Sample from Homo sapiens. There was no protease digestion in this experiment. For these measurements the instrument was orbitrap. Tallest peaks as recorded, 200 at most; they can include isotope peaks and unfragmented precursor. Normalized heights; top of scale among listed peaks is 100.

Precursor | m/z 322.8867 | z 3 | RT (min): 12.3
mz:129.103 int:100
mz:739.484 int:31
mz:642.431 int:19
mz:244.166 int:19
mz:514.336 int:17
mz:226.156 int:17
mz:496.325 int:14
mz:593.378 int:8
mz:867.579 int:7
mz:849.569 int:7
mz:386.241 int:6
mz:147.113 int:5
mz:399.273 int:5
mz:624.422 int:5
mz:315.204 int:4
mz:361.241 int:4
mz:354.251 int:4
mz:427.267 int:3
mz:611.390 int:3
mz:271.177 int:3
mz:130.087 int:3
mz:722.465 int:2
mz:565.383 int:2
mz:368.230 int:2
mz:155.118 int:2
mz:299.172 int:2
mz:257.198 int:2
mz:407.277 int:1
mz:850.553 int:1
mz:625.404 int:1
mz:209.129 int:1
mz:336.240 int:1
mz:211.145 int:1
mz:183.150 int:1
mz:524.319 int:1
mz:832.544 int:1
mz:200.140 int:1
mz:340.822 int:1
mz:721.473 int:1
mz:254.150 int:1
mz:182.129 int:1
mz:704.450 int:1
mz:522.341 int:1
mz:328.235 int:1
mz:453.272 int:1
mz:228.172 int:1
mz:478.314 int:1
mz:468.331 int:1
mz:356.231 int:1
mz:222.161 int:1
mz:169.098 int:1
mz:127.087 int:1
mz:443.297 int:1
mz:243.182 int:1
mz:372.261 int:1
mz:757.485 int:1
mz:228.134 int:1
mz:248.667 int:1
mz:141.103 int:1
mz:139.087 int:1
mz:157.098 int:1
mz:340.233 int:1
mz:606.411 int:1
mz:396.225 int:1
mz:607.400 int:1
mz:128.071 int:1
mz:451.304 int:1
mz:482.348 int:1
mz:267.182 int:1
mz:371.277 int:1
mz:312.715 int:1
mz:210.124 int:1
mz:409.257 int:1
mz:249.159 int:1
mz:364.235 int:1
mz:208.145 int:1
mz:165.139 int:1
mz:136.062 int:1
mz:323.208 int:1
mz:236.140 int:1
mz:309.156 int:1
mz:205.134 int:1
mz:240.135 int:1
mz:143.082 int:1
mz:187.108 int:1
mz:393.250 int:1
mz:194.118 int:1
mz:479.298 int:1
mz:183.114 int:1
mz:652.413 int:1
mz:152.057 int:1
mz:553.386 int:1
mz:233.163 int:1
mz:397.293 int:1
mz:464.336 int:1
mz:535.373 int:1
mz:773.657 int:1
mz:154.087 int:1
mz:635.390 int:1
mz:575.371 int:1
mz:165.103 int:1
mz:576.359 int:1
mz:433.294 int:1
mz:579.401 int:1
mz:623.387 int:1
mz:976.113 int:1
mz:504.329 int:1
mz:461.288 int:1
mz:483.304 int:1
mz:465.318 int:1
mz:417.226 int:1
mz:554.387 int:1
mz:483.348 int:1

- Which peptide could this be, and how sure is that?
  VKPKAAKPK, probable or VKPKKAAPK, unlikely
More than one sequence is compatible with the scan.

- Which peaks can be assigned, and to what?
  129.103 y(1)-H2O; 130.087 y(1)-NH3; 147.113 y(1); 211.145 b(2)-NH3; 226.156 y(2)-H2O; 228.172 b(2); 244.166 y(2); 249.159 y(5)-NH3^2; 271.177 int(KAA); 354.251 y(3)-H2O; 368.230 int(PKAA); 372.261 y(3); 399.273 int(KAAK); 443.297 y(4); 496.325 int(PKAAK); 514.336 y(5); 593.378 int(PKAAKP); 625.404 y(6)-NH3; 642.431 y(6); 722.465 y(7)-NH3; 739.484 y(7); 850.553 y(8)-NH3; 867.579 y(8)

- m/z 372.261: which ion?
  The peak at m/z 372.261 is the ion y(3), which here means the last 3 residues (KPK), charge 1+.

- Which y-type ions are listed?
  y1, y2, y3, y4, y5, y6, y7 and y8.

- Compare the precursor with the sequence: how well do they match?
  The deviation from the calculated m/z of 322.8868 is -0.3 ppm.

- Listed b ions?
  b2.